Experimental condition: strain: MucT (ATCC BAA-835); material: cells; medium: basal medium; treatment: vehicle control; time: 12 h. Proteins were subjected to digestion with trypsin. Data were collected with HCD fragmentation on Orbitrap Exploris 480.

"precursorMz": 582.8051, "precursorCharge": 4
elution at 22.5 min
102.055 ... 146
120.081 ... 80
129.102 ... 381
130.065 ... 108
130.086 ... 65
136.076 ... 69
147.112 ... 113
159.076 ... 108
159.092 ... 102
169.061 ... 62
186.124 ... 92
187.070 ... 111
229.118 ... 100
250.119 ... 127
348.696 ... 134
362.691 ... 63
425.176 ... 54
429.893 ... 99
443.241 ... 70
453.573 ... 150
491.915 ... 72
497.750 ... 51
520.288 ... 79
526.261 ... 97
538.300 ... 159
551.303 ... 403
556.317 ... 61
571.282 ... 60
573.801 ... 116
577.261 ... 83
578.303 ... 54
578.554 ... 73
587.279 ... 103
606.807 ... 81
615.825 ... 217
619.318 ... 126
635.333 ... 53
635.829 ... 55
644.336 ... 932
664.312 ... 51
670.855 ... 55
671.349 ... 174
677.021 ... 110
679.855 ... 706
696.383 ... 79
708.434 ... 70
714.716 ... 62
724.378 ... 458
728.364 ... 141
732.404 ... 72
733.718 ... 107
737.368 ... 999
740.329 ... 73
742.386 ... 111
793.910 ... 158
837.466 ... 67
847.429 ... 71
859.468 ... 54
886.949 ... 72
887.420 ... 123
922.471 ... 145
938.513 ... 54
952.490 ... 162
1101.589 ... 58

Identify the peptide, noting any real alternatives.
EGLGKAWLDAGEGGKARENLEK
Match probability: 99%
Next best: n/a

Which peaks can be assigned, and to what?
102.055 -> a1; 129.102 -> y1-H2O; 130.086 -> y1-NH3; 147.112 -> y1; 159.076 -> a2; 159.092 -> Imm-W; 169.061 -> b2-H2O; 186.124 -> int GK; 187.070 -> b2; 229.118 -> int LD; 362.691 -> b7-H2O^2; 429.893 -> y12^3; 443.241 -> int GKAW; 453.573 -> y13^3; 491.915 -> y14^3; 538.300 -> b6-H2O; 551.303 -> y10^2; 578.303 -> precursor-H2O^4; 578.554 -> precursor-NH3^4; 615.825 -> y11^2; 635.333 -> y12-H2O^2; 635.829 -> y12-NH3^2; 644.336 -> y12^2; 670.855 -> y13-H2O^2; 671.349 -> y13-NH3^2; 677.021 -> y19^3; 679.855 -> y13^2; 714.716 -> y20^3; 724.378 -> b7-H2O; 728.364 -> y14-H2O^2; 733.718 -> y21^3; 737.368 -> y14^2; 742.386 -> b7; 793.910 -> y15^2; 837.466 -> b8-H2O; 859.468 -> y7; 886.949 -> y16^2; 922.471 -> y17^2; 952.490 -> b9-H2O; 1101.589 -> y10

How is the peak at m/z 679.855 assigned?
The peak at m/z 679.855 comes from y13^2, that is, the last 13 residues (AGEGGKARENLEK), charge 2+.

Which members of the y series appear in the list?
y1, y7, y10, y11, y12, y13, y14, y15, y16, y17, y19, y20 and y21.

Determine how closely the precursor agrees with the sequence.
Expected m/z 582.8040; deviation +1.9 ppm.